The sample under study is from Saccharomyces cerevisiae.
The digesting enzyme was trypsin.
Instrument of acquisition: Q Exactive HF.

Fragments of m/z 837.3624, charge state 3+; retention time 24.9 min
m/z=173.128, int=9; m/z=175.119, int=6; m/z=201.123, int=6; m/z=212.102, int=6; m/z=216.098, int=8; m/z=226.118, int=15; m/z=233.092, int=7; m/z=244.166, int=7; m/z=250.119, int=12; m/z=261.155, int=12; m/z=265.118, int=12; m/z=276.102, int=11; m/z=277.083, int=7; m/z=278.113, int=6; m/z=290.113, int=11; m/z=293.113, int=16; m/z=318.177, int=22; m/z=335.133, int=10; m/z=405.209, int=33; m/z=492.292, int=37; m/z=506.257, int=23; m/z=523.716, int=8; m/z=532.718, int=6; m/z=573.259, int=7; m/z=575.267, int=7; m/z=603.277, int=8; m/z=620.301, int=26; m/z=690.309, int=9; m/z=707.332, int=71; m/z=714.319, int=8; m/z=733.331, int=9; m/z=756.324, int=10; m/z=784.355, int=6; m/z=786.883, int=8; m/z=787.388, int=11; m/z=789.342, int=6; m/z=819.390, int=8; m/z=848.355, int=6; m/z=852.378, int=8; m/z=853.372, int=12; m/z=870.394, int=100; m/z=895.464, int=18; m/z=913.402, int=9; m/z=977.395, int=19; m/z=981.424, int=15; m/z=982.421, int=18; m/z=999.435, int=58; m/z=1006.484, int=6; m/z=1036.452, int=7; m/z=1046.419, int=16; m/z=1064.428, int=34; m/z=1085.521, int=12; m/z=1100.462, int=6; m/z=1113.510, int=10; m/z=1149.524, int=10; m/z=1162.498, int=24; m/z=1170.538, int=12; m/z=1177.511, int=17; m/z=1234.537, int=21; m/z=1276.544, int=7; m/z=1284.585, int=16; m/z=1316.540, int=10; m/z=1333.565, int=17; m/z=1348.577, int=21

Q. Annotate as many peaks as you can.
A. 261.155 -> y2+ +NK; 318.177 -> y3+ +G; 405.209 -> y4+ +S; 506.257 -> y5+ +T; 620.301 -> y6+ +N; 707.332 -> y7+ +S; 870.394 -> y8+ +Y; 999.435 -> y9+ +E; 1162.498 -> y10+ +Y; 1276.544 -> y11+ +N; 1333.565 -> y12+ +G; 276.102 -> b3+ +AGM[+15.9949]; 733.331 -> b7+; 848.355 -> b8+ +D; 977.395 -> b9+ +E; 1064.428 -> b10+ +S; 532.718 -> b10++; 1177.511 -> b11+ +L; 1234.537 -> b12+ +G; 1348.577 -> b13+ +N; 756.324 -> b14++ +Y; 603.277 -> y6-NH3+; 690.309 -> y7-NH3+; 852.378 -> y8-H2O+; 853.372 -> y8-NH3+; 981.424 -> y9-H2O+; 1316.540 -> y12-NH3+; 212.102 -> b3-CH4SO+; 784.355 -> b8-CH4SO+; 913.402 -> b9-CH4SO+; 1046.419 -> b10-H2O+; 523.716 -> b10-H2O++; 1113.510 -> b11-CH4SO+; 1170.538 -> b12-CH4SO+; 1284.585 -> b13-CH4SO+; 1149.524 -> a11+; 173.128 -> internal SL-CO; 201.123 -> internal SL; 216.098 -> internal NT; 250.119 -> internal NY-CO; 265.118 -> internal YE-CO; 277.083 -> internal M[+15.9949]E; 278.113 -> internal NY; 293.113 -> internal YE; 335.133 -> internal GNY

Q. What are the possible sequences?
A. AGM[+15.9949]ETARDESLGNYEYSNTSGNK
Confidence: secure, 99%
Could also be: -

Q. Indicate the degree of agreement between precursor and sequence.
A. A theoretical m/z of 837.3627 puts the error at -0.4 ppm.

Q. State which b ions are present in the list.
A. b3, b7, b8, b9, b10, b11, b12, b13 and b14.